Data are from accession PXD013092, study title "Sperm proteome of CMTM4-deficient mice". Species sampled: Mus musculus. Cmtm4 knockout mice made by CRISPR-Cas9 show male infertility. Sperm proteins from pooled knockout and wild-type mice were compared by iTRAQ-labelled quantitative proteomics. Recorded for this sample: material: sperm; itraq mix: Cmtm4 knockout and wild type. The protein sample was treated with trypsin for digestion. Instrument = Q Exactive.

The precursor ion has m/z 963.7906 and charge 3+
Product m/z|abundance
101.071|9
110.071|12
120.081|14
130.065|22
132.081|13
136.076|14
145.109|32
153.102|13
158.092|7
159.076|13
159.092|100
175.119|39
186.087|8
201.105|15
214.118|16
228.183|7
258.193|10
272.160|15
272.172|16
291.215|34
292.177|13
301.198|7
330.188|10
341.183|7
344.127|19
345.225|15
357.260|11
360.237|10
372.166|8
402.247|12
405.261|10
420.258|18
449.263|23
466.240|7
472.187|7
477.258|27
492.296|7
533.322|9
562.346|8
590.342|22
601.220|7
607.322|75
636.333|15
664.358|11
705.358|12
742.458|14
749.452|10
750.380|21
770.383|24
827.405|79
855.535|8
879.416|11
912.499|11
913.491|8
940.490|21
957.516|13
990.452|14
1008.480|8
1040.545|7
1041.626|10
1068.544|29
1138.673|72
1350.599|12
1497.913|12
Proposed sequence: (+144.10)-FLSDYGLQWVGEPMDQENSEEK(+144.10) (confident)
Modified residues: an iTRAQ 4-plex tag on the N-terminus and an iTRAQ 4-plex tag on K22; Theoretical neutral mass: 2888.3418 Da; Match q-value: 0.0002; Protein's organism: Mus musculus
Marked peaks: 101.071: Q immonium, 120.081: F immonium, 136.076: Y immonium, 145.109: whole tag, 159.092: W immonium, 291.215: y1, 292.177: b1, 344.127: internal-PMD, 402.247: y2-H2O, 405.261: b2, 420.258: y2, 472.187: internal-PMDQ, 492.296: b3, 607.322: b4, 636.333: y4, 750.380: y5, 770.383: b5, 827.405: b6, 879.416: y6, 912.499: a7, 940.490: b7, 990.452: y7-NH3, 1068.544: b8, 1350.599: y10